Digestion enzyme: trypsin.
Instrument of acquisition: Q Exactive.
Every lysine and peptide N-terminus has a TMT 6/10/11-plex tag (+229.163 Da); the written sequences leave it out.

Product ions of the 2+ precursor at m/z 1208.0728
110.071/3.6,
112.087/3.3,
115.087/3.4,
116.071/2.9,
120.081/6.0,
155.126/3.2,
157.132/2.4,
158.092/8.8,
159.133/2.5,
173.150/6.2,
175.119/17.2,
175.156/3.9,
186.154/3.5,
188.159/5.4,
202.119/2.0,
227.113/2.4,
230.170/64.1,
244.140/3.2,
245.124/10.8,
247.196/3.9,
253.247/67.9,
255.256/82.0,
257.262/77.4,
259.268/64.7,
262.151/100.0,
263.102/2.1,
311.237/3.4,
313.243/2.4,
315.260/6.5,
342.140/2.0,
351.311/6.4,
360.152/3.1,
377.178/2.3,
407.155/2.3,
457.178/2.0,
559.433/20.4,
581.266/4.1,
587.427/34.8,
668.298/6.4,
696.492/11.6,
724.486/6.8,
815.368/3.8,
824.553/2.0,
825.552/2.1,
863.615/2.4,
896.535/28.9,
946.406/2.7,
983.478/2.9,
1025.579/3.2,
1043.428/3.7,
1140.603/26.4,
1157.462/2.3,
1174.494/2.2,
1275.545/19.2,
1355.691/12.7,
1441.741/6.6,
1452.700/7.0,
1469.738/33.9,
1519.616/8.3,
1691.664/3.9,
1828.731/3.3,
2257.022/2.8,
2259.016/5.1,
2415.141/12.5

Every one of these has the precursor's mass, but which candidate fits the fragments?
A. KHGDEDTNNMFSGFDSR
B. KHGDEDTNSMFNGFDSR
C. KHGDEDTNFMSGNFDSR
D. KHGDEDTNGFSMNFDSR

A, which is KHGDEDTNNMFSGFDSR. The counts of b and y ions that match are 19 for A, 15 for B, 14 for C and 14 for D.

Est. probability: 99%
Labelled peaks: 110.071 imm(H), 112.087 imm(R-NH3), 120.081 imm(F), 158.092 y1-NH3+, 175.119 y1+, 230.170 intact tag, 244.140 y2-H2O+, 245.124 y2-NH3+, 262.151 y2+, 263.102 int FD, 360.152 y3-NH3+, 377.178 y3+, 407.155 int SGFD, 559.433 a1+, 581.266 y5+, 587.427 b1+, 668.298 y6+, 696.492 a2+, 724.486 b2+, 815.368 y7+, 896.535 b4+, 946.406 y8+, 1025.579 b5+, 1043.428 y9-NH3+, 1140.603 b6+, 1157.462 y10-NH3+, 1174.494 y10+, 1275.545 y11+, 1355.691 b8+, 1441.741 a9+, 1452.700 b9-NH3+, 1469.738 b9+, 1519.616 y13+, 1691.664 y15+, 1828.731 y16+, 2415.141 precursor+